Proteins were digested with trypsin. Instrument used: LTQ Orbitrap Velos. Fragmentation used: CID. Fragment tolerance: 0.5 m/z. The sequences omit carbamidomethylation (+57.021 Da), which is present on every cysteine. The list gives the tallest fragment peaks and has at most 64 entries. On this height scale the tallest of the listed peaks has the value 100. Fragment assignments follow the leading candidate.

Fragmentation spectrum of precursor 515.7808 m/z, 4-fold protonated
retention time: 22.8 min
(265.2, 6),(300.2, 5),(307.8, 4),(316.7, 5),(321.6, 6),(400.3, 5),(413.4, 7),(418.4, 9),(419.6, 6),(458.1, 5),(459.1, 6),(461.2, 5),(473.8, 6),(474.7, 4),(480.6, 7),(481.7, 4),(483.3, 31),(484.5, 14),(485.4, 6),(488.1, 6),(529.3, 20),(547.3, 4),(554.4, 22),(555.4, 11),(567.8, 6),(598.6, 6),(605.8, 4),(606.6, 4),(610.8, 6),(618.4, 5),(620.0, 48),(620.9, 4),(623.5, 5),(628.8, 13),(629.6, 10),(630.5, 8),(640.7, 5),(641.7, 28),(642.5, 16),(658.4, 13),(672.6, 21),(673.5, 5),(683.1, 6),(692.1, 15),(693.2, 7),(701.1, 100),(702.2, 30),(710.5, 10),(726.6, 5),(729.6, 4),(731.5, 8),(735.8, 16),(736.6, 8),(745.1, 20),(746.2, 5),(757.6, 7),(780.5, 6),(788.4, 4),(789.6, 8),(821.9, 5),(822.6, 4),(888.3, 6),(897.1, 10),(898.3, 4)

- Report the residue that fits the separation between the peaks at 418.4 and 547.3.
  The residue mass of glutamate (E) is 129.0, which matches the gap of 128.9.

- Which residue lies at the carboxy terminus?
  That is lysine (K).

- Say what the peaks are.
  - y4, 483.3
- y5 +A, 554.4
- y6 +S, 641.7
- y11++, 672.6
- y12++ +G, 701.1
- y13++ +L, 757.6
- b3 +K[+8.0142]R[+10.0083]D, 418.4
- b4 +E, 547.3
- b10++, 628.8
- b11++ +Y, 710.5
- b13++ +SA, 789.6
- b15++ +SQ, 897.1
- y12-H2O++, 692.1
- b4-H2O, 529.3
- b10-H2O++, 620.0
- b12-H2O++, 745.1
- y4 13C, 484.5
- y5 13C, 555.4

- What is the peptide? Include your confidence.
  {"K[+8.0142]R[+10.0083]DELGFR[+10.0083]PEYSASQLK[+8.0142]": 0.99}

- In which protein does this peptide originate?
  Poly [ADP-ribose] polymerase 1 (Parp1, P11103), residues 166 to 182.

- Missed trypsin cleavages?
  Missed cleavages: none.

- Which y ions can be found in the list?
  y4, y5, y6, y11, y12 and y13.

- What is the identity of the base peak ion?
  What appears at m/z 701.1 is y12++, namely the last 12 residues (GFRPEYSASQLK), charge 2+.